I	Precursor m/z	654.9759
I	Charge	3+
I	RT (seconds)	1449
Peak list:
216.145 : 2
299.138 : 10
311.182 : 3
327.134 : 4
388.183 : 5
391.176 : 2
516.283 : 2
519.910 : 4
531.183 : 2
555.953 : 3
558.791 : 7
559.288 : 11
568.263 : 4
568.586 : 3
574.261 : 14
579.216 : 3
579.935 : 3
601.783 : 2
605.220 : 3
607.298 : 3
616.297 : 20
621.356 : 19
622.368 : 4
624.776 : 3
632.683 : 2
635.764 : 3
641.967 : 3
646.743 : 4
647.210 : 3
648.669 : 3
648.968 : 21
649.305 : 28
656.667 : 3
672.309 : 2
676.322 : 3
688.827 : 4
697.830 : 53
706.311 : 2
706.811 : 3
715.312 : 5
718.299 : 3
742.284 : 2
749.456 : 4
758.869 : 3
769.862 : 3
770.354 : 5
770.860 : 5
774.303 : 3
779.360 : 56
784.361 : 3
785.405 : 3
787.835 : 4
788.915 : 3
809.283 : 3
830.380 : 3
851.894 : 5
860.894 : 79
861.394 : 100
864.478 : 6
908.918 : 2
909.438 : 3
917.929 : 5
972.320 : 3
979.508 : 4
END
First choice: EIYYYDHDDKPYLTK
Est. probability: 99%
Modifications: none; Elemental formula: C92H127N19O29; Mass error: +0.6 ppm; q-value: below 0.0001; Order not fixed by the main ion series: E1-I2, P11-T14
Peak identities:
mz,ion
299.138,int YY-28
311.182,y5(2+)
327.134,int YY
388.183,b3-18
519.910,y12(3+)
531.183,int YDHD
558.791,y9(2+)
574.261,y13(3+)
579.216,int YYDH
605.220,int YYYD
607.298,y10-18(2+)
616.297,y10(2+)
621.356,y5
648.968,prec-18(3+)
649.305,prec-17(3+)
688.827,y11-18(2+)
697.830,y11(2+)
749.456,y6
770.354,y12-18(2+)
770.860,y12-17(2+)
779.360,y12(2+)
851.894,y13-18(2+)
860.894,y13(2+)
861.394,y13(2+) M+1
864.478,y7
908.918,b14(2+)
979.508,y8

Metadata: The sample was taken from Flavobacterium sp. F52. Enzyme: trypsin. What were the spectra measured on? Orbitrap Fusion.